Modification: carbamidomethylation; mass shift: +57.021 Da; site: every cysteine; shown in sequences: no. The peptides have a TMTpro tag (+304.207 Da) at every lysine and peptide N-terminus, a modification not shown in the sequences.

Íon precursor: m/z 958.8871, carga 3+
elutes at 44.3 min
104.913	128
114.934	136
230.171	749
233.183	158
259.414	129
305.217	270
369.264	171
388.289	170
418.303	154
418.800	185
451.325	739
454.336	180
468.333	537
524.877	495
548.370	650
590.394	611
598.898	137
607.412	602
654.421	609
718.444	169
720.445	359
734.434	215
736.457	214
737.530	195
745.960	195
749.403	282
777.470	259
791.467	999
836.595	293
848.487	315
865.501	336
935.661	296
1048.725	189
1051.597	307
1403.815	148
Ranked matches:
#1 KVVLMQCNIESVEEGVK (almost certain)
Chemical formula: C107[13C]21H219N25[15N]6O37S2
Calculated mass: 2873.6176 Da
Backbone bonds with an ion: 13 of 16
Protein's organism: Mus musculus
Precursor neutral mass: 2873.639 Da
Residues whose order the peaks leave open: I9-E10, S11-V12, G15-V16
Peak labels: b8^2+ at 791.47, y1 at 451.33, b5^2+ at 590.39, b6^2+ at 654.42, y3 at 607.41, b3^2+ at 468.33, b4^2+ at 524.88, y5 at 865.50, y5-NH3 at 848.49, y7 at 1051.60, b3 at 935.66, b2 at 836.60, intact tag at 305.22, b7^2+ at 734.43, y4 at 736.46, b1 at 737.53, b4 at 1048.73, b2^2+ at 418.80, b1^2+ at 369.26, y4-H2O at 718.44

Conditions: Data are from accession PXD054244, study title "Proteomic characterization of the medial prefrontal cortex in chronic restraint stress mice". Sample species: Mus musculus. Experimental condition: material: medial prefrontal cortex. Digestion was done with trypsin. The instrument in this experiment was Orbitrap Fusion Lumos.